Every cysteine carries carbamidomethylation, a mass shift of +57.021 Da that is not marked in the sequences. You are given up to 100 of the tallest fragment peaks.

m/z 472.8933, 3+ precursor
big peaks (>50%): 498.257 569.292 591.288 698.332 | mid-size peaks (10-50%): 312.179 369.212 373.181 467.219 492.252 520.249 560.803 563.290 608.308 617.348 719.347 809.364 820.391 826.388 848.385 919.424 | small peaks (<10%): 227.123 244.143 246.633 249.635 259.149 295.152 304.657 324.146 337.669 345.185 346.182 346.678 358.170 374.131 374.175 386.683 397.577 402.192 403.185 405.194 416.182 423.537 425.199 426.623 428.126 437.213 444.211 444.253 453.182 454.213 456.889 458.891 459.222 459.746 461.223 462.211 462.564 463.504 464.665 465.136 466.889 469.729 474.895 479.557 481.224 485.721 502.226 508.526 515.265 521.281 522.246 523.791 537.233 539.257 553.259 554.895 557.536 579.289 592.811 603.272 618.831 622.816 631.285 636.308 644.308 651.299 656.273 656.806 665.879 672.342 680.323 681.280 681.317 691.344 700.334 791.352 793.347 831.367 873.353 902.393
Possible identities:
1) SREFAQEAWHR (99%)
Precursor mass error: -8.0 ppm | Backbone bonds with an ion: 8 of 10 | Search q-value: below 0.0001 | Measured neutral mass: 1415.658 Da | Residues the ladder does not order: S1-R2, H10-R11
Identified fragments: b2 244.143, y3(2+) 249.635, y2-NH3 295.152, y2 312.179, internal-WH 324.146, a3 345.185, b3 373.181, y6-NH3(2+) 405.194, b7-NH3(2+) 416.182, precursor-H2O(3+) 466.889, precursor-NH3(3+) 467.219, y3-NH3 481.224, a4 492.252, y3 498.257, b4 520.249, b9(2+) 553.259, a5 563.290, y4 569.292, b5 591.288, y10-NH3(2+) 656.806, y5-H2O 680.323, y5-NH3 681.317, y5 698.332, b6 719.347, y6-NH3 809.364, a7 820.391, y6 826.388, b7-NH3 831.367, b7 848.385, b8-NH3 902.393, b8 919.424

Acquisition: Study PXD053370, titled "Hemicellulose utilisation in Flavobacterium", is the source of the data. Sample from Flavobacterium sp. F52. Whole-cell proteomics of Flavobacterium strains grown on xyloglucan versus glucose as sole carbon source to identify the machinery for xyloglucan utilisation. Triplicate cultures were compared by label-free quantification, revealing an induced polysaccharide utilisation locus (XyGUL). Recorded for this sample: strain: DSM2064 (UW101); material: whole cells; medium: minimal A medium with xyloglucan. Protein cleavage by trypsin. Instrument used: Orbitrap Fusion.